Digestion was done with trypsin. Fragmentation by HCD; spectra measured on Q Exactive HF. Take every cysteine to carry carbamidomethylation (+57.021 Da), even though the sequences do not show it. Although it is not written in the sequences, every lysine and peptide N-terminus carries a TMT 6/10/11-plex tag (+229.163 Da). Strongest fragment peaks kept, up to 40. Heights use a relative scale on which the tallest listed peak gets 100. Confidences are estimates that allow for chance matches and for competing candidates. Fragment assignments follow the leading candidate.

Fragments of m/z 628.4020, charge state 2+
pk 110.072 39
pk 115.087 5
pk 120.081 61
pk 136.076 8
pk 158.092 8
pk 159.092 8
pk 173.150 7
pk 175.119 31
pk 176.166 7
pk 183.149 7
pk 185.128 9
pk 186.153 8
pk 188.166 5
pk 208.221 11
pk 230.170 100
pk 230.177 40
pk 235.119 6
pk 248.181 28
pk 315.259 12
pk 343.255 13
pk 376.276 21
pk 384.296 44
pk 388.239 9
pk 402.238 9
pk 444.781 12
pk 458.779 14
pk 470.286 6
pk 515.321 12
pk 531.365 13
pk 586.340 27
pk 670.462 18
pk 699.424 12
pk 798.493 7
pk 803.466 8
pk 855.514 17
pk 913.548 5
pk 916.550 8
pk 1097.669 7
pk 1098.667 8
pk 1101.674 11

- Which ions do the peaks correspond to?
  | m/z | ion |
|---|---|
| 175.119 | y1 +R |
| 670.462 | y6 |
| 913.548 | y8 +QD |
| 343.255 | b1 +I |
| 586.340 | b3 +QD |
| 699.424 | b4 +I |
| 798.493 | b5 +V |
| 855.514 | b6 +G |
| 158.092 | y1-17 |
| 315.259 | a1 |
| 230.170 | intact tag |

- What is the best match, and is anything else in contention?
  IQDIVGILR - 99%

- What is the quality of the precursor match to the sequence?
  Using the theoretical m/z of 628.4004, one obtains an error of +2.5 ppm.